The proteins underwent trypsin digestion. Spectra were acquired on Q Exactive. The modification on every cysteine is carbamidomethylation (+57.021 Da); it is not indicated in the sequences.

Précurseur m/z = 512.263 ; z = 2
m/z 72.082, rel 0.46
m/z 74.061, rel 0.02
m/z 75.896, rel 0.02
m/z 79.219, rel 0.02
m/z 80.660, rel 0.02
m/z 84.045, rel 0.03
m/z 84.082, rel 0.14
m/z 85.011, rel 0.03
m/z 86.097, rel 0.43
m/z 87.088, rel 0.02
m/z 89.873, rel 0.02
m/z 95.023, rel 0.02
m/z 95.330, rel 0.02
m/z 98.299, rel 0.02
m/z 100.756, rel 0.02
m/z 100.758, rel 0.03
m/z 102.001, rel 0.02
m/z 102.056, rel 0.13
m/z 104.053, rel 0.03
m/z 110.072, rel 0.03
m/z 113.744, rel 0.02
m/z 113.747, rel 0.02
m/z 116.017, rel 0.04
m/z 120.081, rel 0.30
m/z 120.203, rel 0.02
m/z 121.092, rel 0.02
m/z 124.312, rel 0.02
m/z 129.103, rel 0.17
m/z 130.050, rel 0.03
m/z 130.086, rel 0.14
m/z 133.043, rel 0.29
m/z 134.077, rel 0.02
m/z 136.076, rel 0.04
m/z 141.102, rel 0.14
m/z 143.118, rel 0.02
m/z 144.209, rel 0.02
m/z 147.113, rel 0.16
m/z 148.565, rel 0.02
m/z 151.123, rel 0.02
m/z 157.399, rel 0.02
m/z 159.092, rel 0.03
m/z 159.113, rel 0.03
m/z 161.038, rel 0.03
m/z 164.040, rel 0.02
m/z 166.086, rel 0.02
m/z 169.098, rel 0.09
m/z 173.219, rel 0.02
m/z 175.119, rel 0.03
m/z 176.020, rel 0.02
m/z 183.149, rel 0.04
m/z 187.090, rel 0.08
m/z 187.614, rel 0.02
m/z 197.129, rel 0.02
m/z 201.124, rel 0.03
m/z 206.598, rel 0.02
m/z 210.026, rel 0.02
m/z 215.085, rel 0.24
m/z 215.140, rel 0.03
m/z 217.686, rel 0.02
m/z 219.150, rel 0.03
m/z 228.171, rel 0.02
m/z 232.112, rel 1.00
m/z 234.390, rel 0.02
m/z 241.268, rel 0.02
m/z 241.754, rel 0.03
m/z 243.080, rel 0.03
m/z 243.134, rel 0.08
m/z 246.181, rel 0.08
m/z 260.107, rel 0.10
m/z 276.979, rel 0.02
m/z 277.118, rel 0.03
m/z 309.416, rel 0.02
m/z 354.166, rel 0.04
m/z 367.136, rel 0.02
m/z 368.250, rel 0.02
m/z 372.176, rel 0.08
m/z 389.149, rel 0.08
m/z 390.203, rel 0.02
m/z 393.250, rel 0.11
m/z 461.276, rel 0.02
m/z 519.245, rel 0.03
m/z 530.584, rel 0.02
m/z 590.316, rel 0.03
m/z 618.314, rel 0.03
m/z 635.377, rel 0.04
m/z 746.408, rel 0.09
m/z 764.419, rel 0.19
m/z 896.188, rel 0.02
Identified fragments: [(72.082, "Imm-V"), (84.045, "Imm-E-H2O"), (84.082, "Imm-K-NH3"), (86.097, "Imm-L/I"), (102.056, "Imm-E"), (120.081, "Imm-F"), (129.103, "y1-H2O"), (130.086, "y1-NH3"), (133.043, "a1"), (147.113, "y1"), (215.140, "int(EL-CO)"), (228.171, "y2-H2O"), (232.112, "a2"), (243.134, "int(EL)"), (246.181, "y2"), (260.107, "b2"), (277.118, "int(EF)"), (354.166, "int(ELE-H2O)"), (372.176, "int(ELE)"), (389.149, "b3"), (390.203, "int(LEF)"), (393.250, "y3"), (519.245, "int(ELEF)"), (635.377, "y5"), (746.408, "y6-H2O"), (764.419, "y6")]
Peptide: CVELEFVK
Assignment confidence: 0.95
Modifications: only the fixed ones
Elemental formula: C46H74N10O14S
Explained intensity: 69%
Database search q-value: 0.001
Measured neutral mass: 1022.511 Da
Residues the ladder does not order: C1-V2, L4-E5